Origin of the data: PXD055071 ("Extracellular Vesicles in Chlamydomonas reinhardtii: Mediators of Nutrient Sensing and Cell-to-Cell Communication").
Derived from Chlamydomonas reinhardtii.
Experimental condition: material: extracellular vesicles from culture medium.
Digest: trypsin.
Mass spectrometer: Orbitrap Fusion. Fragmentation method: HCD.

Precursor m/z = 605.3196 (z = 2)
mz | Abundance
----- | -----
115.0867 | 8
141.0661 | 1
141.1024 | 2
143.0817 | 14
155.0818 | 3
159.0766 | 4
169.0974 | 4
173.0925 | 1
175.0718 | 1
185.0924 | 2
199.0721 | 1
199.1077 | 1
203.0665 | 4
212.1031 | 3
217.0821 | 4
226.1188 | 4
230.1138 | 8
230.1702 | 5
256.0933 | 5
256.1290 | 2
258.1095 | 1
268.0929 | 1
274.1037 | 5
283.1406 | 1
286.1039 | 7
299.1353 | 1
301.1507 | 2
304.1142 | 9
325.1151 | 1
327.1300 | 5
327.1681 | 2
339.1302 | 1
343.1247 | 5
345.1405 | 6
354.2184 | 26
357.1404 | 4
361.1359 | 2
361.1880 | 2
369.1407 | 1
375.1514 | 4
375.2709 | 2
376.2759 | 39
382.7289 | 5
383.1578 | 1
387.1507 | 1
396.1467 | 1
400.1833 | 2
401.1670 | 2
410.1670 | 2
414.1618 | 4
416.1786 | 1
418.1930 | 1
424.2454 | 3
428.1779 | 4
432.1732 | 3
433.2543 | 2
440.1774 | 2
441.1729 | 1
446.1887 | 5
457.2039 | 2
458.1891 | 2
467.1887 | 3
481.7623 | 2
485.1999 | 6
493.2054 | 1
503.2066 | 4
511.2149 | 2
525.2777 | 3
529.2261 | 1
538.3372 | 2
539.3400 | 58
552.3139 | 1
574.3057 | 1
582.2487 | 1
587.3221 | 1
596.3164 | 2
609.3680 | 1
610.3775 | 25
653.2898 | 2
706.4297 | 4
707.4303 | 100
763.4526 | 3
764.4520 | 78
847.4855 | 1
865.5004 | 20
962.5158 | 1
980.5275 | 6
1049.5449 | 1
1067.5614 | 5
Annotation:
376.28  y1
539.34  y2
610.38  y3
707.43  y4
764.45  y5
382.73  y5^2
865.50  y6
433.25  y6^2
980.53  y7
1067.56  y8
143.08  b2
230.11  b3
345.14  b4
446.19  b5
503.21  b6
847.49  y6-H2O
424.25  y6-H2O^2
962.52  y7-H2O
481.76  y7-H2O^2
1049.54  y8-H2O
525.28  y8-H2O^2
212.10  b3-H2O
327.13  b4-H2O
428.18  b5-H2O
485.20  b6-H2O
582.25  b7-H2O
653.29  b8-H2O
115.09  a2
418.19  a5
596.32  prec-H2O^2
141.07  internal AS-H2O
141.10  internal PA-CO
155.08  internal GP
159.08  internal AS
169.10  internal PA
175.07  internal SD-CO
199.07  internal DT-H2O
203.07  internal SD
217.08  internal DT
226.12  internal GPA
256.09  internal ASD-H2O
256.13  internal TGP
274.10  internal ASD
286.10  internal SDT-H2O
304.11  internal SDT
327.17  internal TGPA
361.14  internal SDTG
375.15  internal ASDT
230.17  tag ion
Proposed peptide: AASDTGPAYK(+229.16)
How sure: 99%
Molecular formula: C50[13C]4H85N12[15N]O18
Mass error: +0.5 ppm
Residues the ladder does not order: none